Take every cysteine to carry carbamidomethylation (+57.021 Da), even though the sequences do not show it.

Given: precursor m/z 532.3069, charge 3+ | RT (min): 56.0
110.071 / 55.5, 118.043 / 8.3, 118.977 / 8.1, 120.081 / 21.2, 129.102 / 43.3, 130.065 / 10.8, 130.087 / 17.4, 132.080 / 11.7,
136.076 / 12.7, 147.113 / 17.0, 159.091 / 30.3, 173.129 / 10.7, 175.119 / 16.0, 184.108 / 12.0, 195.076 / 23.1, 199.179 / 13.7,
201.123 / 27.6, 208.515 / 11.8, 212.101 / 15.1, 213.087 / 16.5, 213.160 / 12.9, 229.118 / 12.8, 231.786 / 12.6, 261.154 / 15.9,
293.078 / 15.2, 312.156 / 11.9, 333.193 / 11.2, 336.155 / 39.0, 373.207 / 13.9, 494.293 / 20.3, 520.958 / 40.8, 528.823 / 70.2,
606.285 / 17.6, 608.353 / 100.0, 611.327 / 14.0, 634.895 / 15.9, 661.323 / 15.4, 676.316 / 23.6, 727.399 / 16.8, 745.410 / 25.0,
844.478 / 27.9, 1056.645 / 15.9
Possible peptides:
  NPDLVVLVHPLHNK (firm)
Modified residues: none
Elemental formula: C73H119N21O19
Error: -0.2 ppm
Cleavages seen: 8 of 13
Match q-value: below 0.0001
Fragment ions:
| m/z | ion |
|---|---|
| 147.11 | y1 |
| 261.15 | y2 |
| 608.35 | y5 |
| 745.41 | y6 |
| 373.21 | y6^2 |
| 844.48 | y7 |
| 1056.65 | y9 |
| 528.82 | y9^2 |
| 634.90 | y11^2 |
| 212.10 | b2 |
| 494.29 | b9^2 |
| 129.10 | y1-18 |
| 130.09 | y1-17 |
| 195.08 | b2-17 |
| 184.11 | a2 |
| 201.12 | internal-DL-28 |
| 213.09 | internal-PD |
| 213.16 | internal-LV |
| 229.12 | internal-DL |
| 110.07 | immonium H |

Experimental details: Sample: Toxoplasma gondii ME49. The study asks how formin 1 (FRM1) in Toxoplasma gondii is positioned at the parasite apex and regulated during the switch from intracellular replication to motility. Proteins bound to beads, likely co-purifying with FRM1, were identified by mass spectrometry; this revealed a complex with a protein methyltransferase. Recorded for this sample: strain: ME49; extract: in-gel tryptic digest. Protease: trypsin. Note that the instrument was Orbitrap Eclipse.